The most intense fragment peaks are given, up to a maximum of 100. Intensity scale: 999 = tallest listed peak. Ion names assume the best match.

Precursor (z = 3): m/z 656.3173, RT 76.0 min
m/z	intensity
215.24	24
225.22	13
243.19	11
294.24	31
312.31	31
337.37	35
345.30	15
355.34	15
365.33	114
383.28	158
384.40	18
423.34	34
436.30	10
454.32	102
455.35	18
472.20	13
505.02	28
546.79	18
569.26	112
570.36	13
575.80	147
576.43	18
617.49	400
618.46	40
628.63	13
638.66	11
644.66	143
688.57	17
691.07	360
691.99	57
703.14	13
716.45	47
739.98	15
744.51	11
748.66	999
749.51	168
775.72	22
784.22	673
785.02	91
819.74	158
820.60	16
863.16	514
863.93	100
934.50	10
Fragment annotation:
423.34,y7++
505.02,y8++
617.49,y10++
691.07,y11++
748.66,y12++
784.22,y13++
819.74,y14++
863.16,y15++
575.80,y15+++
294.24,b6++
312.31,b3-H2O
383.28,b4-H2O
454.32,b5-H2O
716.45,b7-H2O
215.24,a2
569.26,b6-H2O or y9++
384.40,b4-H2O iso1
455.35,b5-H2O iso1
Proposed peptide: EISAADFPQYPKEEQSK [confident, 99%]
Intensity explained: 79%
Bonds covered: 8 of 16
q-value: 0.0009
Stretches of unproven order: E1-I2, P8-Q9, P11-K17

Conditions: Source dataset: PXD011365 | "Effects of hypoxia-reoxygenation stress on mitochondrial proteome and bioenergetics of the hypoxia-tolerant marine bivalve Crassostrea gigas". Sampled organism(s): Magallana gigas. For digestion, trypsin was used. Fragmentation by CID. Fragment m/z values are accurate only to about 0.5.